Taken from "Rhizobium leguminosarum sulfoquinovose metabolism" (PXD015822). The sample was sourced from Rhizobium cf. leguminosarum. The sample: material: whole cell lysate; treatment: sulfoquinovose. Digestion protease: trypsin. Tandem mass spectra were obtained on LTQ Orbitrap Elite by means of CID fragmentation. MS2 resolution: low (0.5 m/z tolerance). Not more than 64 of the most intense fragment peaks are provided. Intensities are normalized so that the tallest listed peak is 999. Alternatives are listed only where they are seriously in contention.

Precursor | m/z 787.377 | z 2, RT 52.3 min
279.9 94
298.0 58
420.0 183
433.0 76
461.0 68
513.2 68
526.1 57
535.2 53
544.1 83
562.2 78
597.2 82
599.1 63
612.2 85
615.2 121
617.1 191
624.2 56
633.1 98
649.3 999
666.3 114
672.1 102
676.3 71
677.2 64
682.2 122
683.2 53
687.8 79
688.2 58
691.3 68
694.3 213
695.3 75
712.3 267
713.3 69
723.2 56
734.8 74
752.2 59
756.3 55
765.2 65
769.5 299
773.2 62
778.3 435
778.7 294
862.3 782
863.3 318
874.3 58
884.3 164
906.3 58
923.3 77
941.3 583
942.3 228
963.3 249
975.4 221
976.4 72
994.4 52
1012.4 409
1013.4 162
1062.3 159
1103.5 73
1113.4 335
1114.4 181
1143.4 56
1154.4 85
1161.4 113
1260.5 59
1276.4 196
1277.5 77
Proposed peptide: PSLYTAGTTFDASSR
Probability correct: 99%
Modifications: none
Intensity explained: 43%
Neutral mass: 1572.739 Da
Termini: one end was not made by the enzyme
Stretches of unproven order: P1-L3, A12-R15
Assigned peaks:
279.9,b_3-H2O
298.0,b_3
420.0,y_4
461.0,b_4
535.2,y_5
544.1,b_5-H2O
562.2,b_5
615.2,b_6-H2O
633.1,b_6
672.1,b_7-H2O
682.2,y_6
683.2,y_6 isotope
765.2,y_7-H2O
773.2,b_8-H2O
778.3,precursor-H2O++
874.3,b_9-H2O
884.3,y_8
923.3,y_9-H2O
941.3,y_9
942.3,y_9 isotope
994.4,y_10-H2O
1012.4,y_10
1013.4,y_10 isotope
1113.4,y_11
1114.4,y_11 isotope
1154.4,b_11
1276.4,y_12
1277.5,y_12 isotope